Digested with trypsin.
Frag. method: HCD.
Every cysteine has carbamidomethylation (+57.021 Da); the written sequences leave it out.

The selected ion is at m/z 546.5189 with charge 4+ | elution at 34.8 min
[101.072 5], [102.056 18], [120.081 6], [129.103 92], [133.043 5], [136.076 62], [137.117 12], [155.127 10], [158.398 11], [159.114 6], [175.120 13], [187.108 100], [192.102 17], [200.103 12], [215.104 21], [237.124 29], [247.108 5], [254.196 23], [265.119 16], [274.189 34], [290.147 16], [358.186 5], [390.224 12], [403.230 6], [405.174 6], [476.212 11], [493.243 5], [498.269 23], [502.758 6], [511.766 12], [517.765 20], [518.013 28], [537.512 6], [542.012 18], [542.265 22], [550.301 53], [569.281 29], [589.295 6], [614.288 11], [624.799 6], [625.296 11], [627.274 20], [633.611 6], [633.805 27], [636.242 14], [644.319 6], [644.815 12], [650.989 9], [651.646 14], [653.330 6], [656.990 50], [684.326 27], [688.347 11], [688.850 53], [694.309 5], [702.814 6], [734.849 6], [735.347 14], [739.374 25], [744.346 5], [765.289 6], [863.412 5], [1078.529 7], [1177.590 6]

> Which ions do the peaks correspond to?
102.06 = imm. E, 120.08 = imm. F, 175.12 = y1, 187.11 = a2, 215.10 = b2, 274.19 = y2, 358.19 = b6^2+, 390.22 = y6^2+, 403.23 = y3, 502.76 = y8-H2O^2+, 511.77 = y8^2+, 517.77 = y17^4+, 518.01 = y17^4+ iso1, 542.01 = parent-H2O^4+, 542.27 = parent-NH3^4+, 550.30 = y4, 569.28 = y9^2+, 614.29 = y15^3+, 624.80 = y10-H2O^2+, 625.30 = y10-NH3^2+, 633.81 = y10^2+, 656.99 = y16^3+, 684.33 = y11^2+, 694.31 = b12-NH3^2+, 702.81 = b12^2+, 734.85 = y12^2+, 863.41 = y14^2+

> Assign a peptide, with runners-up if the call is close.
DVKDKETTEN(deam)ENTKFEVR [very likely, 85%]; DVKDKETTENEN(deam)TKFEVR [long shot, 15%]
The site of the modification is ambiguous.